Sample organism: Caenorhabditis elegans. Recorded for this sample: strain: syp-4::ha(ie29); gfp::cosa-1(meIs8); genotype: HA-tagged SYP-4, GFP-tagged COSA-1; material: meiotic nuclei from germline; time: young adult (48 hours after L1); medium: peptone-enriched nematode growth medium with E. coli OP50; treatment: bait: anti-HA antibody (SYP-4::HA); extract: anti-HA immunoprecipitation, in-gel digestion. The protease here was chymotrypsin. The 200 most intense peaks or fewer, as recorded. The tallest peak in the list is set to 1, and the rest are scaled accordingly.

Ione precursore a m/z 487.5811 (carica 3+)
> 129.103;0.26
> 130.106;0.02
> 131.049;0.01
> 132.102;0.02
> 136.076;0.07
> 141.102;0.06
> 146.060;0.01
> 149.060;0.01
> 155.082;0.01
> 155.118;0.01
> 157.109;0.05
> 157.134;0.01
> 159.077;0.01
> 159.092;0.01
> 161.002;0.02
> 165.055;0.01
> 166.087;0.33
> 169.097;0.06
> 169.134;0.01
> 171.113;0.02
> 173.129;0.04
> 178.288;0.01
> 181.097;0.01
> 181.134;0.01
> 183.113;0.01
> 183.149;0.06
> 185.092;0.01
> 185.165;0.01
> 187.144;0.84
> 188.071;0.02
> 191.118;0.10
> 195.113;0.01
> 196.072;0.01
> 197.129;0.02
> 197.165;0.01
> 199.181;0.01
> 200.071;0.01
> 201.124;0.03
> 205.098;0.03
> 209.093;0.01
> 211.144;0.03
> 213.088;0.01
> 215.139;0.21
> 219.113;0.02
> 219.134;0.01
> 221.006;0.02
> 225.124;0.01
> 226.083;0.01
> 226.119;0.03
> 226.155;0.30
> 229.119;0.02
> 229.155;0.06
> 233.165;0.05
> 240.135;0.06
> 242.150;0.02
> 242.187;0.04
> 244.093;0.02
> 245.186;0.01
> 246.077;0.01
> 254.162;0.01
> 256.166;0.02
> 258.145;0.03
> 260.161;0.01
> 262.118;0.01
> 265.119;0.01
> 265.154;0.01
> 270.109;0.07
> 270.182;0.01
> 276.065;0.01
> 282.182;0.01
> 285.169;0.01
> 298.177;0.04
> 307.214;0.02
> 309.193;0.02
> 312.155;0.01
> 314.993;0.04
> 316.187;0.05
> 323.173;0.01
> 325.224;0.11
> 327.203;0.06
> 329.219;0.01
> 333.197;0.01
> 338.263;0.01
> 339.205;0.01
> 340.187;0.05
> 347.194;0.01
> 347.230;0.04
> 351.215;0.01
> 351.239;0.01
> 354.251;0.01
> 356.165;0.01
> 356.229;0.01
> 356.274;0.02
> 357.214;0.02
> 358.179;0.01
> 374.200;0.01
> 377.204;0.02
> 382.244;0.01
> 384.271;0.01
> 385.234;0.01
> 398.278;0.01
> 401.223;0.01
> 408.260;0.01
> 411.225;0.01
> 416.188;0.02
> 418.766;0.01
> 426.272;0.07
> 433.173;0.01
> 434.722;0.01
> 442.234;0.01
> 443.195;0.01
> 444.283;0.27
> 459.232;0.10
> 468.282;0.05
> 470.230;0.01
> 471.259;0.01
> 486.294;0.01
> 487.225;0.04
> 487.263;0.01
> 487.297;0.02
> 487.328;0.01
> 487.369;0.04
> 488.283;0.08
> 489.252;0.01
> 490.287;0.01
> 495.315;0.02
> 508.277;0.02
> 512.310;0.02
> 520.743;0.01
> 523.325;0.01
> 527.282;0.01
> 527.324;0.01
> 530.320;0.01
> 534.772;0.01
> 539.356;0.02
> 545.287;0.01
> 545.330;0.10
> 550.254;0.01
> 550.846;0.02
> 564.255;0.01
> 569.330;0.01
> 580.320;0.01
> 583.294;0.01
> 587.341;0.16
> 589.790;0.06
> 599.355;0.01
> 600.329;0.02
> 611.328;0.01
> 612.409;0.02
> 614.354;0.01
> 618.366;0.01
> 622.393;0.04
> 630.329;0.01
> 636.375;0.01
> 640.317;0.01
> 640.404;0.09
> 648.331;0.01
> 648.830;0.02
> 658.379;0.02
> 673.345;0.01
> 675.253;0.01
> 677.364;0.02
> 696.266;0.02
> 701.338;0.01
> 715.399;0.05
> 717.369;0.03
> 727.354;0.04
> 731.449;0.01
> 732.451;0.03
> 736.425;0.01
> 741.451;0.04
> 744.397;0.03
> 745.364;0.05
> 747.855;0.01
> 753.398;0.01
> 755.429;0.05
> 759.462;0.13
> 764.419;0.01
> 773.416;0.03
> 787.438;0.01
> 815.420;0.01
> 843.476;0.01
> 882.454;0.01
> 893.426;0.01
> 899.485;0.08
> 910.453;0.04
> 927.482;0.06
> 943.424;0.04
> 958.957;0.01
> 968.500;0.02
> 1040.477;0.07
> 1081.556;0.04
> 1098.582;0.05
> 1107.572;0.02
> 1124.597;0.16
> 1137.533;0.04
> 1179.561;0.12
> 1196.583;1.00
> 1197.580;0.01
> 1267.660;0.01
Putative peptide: RPPGREAYPGDVF
Certainty: leaning
Neutral mass: 1459.721 Da
Fragment assignments:
* 136.08 = Imm-Y
* 166.09 = y1
* 254.16 = b2
* 265.15 = y2
* 270.11 = int(PGD)
* 347.19 = b6++
* 351.22 = b3
* 374.20 = b7-NH3++
* 433.17 = int(YPGD)
* 589.79 = b11-H2O++
* 648.33 = b12++
* 736.43 = a7
* 764.42 = b7
* 899.49 = a8
* 910.45 = b8-NH3
* 927.48 = b8
* 1081.56 = b10
* 1179.56 = b11-NH3
* 1196.58 = b11
* 1197.58 = b11 isotope